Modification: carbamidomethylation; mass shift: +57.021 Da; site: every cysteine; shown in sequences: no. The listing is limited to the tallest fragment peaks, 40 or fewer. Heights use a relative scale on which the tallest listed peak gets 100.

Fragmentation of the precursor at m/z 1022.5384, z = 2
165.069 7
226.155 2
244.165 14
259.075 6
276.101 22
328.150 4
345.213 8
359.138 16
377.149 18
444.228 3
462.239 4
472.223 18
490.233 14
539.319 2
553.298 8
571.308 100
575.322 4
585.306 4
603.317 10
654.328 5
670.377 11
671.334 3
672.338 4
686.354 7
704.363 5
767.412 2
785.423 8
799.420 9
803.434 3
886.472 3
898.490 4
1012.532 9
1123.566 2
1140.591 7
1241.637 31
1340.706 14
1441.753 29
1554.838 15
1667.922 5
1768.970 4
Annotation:
244.17 → y2 +PK
345.21 → y3 +T
571.31 → y5 +PE
670.38 → y6 +V
799.42 → y7 +E
898.49 → y8 +V
1012.53 → y9 +N
1140.59 → y10 +Q
1241.64 → y11 +T
1340.71 → y12 +V
1441.75 → y13 +T
1554.84 → y14 +L
1667.92 → y15 +L
1768.97 → y16 +T
276.10 → b2 +M(ox)Q
377.15 → b3 +T
490.23 → b4 +L
603.32 → b5 +L
704.36 → b6 +T
803.43 → b7 +V
226.16 → y2-H2O
553.30 → y5-H2O
1123.57 → y10-NH3
259.08 → b2-NH3
359.14 → b3-H2O
472.22 → b4-H2O
539.32 → b5-CH4SO
585.31 → b5-H2O
686.35 → b6-H2O
785.42 → b7-H2O
886.47 → b8-H2O
462.24 → a4
575.32 → a5
328.15 → internal PET
Candidates:
1) M(ox)QTLLTVTQNVEVPETPK (high, 99%)
Formula: C88H150N22O31S
Theoretical neutral mass: 2043.0558 Da
Explained intensity: 95%
Bond coverage: 14 of 17
Organism: Homo sapiens
Observed mass: 2043.062 Da
Order not fixed by the main ion series: M1-Q2, P14-E15, P17-K18

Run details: The specimen is from Homo sapiens. Spectra were acquired by HCD fragmentation.